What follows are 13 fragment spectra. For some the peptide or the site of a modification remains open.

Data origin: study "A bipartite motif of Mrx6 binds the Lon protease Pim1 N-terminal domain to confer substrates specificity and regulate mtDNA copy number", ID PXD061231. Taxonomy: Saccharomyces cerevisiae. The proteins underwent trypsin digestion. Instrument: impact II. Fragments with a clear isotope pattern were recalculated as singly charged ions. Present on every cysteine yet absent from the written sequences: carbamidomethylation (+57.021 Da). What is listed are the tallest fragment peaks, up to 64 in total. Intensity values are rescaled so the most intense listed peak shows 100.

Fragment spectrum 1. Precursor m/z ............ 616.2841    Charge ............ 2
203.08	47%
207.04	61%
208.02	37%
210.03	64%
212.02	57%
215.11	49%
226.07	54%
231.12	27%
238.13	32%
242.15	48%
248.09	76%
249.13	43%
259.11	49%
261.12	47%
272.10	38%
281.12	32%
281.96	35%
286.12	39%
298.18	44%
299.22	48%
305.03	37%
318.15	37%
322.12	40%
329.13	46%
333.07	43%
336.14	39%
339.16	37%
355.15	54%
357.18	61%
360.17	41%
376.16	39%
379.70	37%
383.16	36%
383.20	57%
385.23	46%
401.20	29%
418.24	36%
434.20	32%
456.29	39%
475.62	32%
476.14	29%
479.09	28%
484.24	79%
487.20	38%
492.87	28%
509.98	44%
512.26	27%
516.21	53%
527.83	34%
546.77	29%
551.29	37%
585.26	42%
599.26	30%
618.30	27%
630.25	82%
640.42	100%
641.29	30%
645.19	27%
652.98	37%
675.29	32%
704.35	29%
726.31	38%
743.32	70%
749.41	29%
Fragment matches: y2 at 248.09; b2 at 259.11; b4 at 516.21; b5 at 630.25; b6 at 743.32; b6-NH3 at 726.31; a2 at 231.12
First choice: [-17.0265]-QFEQNLQIND (probable, 90%)

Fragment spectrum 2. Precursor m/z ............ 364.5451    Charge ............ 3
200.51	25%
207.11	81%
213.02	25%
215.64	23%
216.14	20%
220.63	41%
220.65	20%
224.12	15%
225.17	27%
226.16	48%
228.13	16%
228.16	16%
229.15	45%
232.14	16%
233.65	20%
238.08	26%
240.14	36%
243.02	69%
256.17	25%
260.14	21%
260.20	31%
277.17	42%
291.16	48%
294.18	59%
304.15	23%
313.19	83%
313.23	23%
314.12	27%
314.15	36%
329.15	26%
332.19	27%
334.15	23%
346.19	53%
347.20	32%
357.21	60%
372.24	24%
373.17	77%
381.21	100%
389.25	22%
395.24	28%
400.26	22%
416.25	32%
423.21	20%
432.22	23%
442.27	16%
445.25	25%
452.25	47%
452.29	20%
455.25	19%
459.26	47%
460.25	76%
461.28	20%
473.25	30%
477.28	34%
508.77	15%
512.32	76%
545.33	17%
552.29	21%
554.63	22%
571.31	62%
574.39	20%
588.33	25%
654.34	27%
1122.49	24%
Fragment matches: y2 at 232.14; y3 at 346.19; y4 at 445.25; b8^2+ at 459.26
First choice: IKEYIVNGR (probable, 90%)

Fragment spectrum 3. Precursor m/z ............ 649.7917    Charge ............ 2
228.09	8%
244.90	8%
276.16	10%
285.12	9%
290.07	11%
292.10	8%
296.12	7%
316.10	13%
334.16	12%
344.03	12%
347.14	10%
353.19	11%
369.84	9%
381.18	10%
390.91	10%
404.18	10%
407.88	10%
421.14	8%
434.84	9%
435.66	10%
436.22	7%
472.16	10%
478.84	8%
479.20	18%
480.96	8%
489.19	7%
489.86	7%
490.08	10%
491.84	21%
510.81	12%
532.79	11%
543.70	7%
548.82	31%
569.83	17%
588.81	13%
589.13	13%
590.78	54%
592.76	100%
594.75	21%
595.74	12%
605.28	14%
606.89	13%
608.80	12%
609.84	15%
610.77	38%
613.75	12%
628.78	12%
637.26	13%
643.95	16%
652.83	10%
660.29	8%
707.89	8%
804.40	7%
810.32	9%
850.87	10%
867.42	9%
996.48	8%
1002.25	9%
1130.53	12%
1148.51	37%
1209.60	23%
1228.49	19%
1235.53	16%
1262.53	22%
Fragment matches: y2 at 276.16; y7 at 867.42; b3-H2O at 285.12
First choice: SNTETEM[+15.9949]TLEK (possible, 60%)

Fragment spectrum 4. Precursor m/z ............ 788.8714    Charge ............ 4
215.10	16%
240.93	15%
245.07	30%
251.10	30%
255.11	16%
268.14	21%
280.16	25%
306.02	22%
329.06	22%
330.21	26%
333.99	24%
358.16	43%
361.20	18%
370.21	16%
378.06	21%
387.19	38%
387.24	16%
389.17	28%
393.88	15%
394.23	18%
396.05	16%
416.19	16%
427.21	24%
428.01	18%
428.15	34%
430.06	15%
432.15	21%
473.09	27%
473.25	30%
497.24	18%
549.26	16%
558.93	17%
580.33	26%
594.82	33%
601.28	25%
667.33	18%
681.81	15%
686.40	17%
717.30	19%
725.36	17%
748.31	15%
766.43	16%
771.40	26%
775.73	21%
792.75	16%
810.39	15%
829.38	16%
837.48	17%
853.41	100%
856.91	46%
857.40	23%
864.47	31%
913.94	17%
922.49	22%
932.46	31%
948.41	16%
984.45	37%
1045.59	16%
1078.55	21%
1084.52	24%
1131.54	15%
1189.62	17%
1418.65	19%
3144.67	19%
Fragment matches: y8 at 932.46; y12^2+ at 667.33; y15^2+ at 856.91; b8 at 853.41; b8^2+ at 427.21; b9 at 984.45
First choice: SDLHSALEMVDEIYDTNSTVEDIGNKEK (possible, 60%)

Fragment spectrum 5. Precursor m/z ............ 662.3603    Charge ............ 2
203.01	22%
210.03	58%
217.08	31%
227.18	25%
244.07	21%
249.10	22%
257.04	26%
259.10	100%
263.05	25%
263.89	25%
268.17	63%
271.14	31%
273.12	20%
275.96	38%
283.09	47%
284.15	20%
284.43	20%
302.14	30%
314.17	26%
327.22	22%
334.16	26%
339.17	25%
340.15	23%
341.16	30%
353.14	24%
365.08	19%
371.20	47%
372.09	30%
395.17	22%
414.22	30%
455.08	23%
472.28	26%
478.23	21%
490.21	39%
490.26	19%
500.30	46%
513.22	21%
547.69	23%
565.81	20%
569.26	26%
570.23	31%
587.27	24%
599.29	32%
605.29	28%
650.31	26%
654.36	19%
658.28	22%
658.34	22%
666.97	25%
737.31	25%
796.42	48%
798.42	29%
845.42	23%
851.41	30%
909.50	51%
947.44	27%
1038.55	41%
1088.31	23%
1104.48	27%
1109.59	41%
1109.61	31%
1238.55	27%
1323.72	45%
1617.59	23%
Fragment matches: y7 at 796.42; y8 at 909.50; y9 at 1038.55; y10 at 1109.59; b3-H2O at 268.17; precursor at 1323.72
First choice: ITAELSTFSNIK (probable, 90%)

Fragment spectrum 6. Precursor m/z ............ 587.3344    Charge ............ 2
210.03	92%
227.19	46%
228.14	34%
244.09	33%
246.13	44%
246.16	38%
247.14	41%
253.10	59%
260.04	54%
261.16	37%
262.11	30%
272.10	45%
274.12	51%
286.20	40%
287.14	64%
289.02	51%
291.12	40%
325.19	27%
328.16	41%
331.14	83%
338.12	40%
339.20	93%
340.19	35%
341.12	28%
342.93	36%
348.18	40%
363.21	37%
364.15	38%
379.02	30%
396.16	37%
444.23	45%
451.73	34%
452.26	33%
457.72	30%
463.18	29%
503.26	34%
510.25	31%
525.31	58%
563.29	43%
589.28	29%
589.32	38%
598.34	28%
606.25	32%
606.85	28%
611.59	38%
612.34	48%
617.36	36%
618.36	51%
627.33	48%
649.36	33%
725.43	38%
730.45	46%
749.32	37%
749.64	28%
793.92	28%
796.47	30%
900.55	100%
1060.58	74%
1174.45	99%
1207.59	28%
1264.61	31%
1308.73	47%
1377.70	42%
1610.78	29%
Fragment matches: y2 at 261.16; y6 at 617.36; y7 at 730.45; y9 at 900.55; y10 at 1060.58; b2 at 274.12; b3 at 331.14; b4 at 444.23
First choice: LCGILGVLSNK (confident, 99%)

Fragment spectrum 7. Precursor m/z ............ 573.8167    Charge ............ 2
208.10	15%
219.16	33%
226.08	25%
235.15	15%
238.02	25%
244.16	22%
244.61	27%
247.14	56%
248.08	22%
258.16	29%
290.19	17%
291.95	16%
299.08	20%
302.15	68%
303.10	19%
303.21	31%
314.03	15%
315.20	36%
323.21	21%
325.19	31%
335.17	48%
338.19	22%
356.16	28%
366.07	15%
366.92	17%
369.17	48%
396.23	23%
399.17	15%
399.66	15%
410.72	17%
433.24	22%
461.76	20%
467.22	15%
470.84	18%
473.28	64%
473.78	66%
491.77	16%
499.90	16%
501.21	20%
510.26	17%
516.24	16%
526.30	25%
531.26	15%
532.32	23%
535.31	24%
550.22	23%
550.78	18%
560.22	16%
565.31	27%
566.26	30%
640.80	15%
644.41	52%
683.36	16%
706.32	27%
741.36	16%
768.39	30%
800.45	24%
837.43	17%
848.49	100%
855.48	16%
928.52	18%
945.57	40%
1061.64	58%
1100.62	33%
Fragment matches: y2 at 303.21; y5 at 644.41; y7 at 848.49; y8 at 945.57; y8^2+ at 473.28; b4 at 356.16; y8-NH3 at 928.52; precursor-NH3^2+ at 565.31; internal PGF at 302.15; y8^2+ isotope at 473.78
First choice: SNPGFIVEKR (confident, 98%)

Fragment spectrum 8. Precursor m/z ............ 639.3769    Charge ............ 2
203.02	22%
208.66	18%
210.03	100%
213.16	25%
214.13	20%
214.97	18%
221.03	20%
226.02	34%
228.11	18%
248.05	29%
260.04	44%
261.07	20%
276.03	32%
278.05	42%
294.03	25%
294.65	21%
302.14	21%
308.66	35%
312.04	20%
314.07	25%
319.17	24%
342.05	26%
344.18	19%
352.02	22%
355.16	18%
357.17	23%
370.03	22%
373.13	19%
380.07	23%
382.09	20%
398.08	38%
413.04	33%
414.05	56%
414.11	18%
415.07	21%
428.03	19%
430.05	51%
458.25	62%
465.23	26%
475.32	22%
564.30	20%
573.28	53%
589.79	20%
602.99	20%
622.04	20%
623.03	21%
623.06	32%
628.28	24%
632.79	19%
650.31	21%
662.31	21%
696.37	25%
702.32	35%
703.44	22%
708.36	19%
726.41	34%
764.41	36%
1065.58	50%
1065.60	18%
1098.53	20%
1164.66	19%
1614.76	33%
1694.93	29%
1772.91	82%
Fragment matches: y4 at 475.32; y6 at 703.44; y9 at 1065.60; y10 at 1164.66; b2 at 213.16
First choice: LVNFTLDSLKK (probable, 90%)

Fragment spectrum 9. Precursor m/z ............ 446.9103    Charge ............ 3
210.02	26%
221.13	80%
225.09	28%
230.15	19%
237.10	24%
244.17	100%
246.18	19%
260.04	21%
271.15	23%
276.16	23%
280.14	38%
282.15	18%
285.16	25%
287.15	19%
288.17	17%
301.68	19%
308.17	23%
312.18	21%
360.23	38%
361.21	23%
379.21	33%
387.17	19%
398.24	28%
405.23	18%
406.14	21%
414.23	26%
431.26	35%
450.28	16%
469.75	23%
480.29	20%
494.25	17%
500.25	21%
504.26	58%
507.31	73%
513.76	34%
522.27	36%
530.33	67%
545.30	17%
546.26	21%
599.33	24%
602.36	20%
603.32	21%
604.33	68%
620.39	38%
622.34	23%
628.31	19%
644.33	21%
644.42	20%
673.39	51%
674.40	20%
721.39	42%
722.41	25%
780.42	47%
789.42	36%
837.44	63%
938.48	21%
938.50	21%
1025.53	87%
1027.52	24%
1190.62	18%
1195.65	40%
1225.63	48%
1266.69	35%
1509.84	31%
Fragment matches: y3 at 450.28; y4 at 507.31; y5 at 620.39; y6 at 780.42; y7 at 837.44; y8 at 938.48; y8^2+ at 469.75; y9 at 1025.53; y11 at 1225.63; y9-H2O^2+ at 504.26; y11-H2O^2+ at 604.33; internal STGC at 406.14
First choice: ISLSTGCLGFRK (confident, 99%)

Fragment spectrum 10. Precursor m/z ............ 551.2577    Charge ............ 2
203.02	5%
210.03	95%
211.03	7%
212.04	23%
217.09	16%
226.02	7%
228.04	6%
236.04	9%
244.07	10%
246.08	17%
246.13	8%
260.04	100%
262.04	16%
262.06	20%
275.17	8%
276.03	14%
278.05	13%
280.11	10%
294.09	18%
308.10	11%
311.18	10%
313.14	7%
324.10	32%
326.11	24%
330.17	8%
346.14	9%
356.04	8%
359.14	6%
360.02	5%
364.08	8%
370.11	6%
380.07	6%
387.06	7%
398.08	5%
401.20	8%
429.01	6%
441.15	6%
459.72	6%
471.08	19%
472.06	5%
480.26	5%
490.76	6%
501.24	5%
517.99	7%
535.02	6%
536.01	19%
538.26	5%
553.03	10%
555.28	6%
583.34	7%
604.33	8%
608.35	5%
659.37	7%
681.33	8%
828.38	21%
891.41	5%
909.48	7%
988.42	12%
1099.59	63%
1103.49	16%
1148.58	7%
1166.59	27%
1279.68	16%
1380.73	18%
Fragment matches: y3 at 275.17; y6 at 681.33; y7 at 828.38; y8 at 988.42; y5-NH3 at 501.24; a2 at 246.13
First choice: LCFYNEAGK (probable, 90%)

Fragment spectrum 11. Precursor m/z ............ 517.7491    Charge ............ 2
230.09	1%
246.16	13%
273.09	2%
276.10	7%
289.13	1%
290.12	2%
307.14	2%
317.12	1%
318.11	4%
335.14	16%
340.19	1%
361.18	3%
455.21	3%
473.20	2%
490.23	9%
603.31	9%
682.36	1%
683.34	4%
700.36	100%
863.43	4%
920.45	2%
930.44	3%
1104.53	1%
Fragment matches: y2 at 246.16; y3 at 361.18; y4 at 490.23; y5 at 603.31; y6 at 700.36; y7 at 863.43; y8 at 920.45; b3 at 335.14; y4-NH3 at 473.20; y6-H2O at 682.36; y6-NH3 at 683.34; b3-H2O at 317.12; b3-NH3 at 318.11; a3 at 307.14; internal PIE at 340.19; internal PIED at 455.21
First choice: NGYPIEDAR (confident, 99%)

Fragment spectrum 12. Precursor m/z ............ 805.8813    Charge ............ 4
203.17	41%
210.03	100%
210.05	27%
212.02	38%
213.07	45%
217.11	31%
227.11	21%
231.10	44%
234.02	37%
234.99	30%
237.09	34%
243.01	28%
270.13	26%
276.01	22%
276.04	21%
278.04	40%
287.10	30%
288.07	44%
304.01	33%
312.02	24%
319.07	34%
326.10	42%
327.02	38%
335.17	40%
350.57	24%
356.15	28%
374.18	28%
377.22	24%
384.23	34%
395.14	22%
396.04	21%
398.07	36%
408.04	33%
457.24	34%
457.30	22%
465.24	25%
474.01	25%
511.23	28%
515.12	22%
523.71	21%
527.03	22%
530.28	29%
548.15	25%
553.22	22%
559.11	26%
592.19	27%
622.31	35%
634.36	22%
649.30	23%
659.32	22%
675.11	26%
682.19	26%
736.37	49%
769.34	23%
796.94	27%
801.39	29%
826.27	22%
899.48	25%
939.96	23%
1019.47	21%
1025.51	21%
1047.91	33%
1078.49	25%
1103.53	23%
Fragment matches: y6 at 736.37; y11^2+ at 622.31; b2 at 231.10; y20-H2O^2+ at 1078.49; precursor-H2O^4+ at 801.39
First choice: TELIFVDDNSQDGSVEEVDALAHQGYNVR (possible, 60%)

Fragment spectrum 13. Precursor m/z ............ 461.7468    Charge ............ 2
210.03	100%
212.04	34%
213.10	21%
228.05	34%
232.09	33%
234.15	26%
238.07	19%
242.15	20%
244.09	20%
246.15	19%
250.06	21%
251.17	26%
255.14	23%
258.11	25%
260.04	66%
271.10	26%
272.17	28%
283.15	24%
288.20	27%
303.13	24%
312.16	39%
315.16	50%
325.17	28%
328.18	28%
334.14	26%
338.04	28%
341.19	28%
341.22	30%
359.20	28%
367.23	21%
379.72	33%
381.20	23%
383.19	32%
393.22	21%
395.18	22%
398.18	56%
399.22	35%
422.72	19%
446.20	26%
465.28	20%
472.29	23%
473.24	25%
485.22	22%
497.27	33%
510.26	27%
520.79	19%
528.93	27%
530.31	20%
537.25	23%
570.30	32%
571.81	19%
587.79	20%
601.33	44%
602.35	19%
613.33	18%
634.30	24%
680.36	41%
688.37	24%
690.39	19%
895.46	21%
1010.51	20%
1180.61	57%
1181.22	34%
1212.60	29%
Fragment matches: y2 at 234.15; y4 at 510.26; y6 at 680.36
First choice: ELAVEFSK (unlikely, 35%)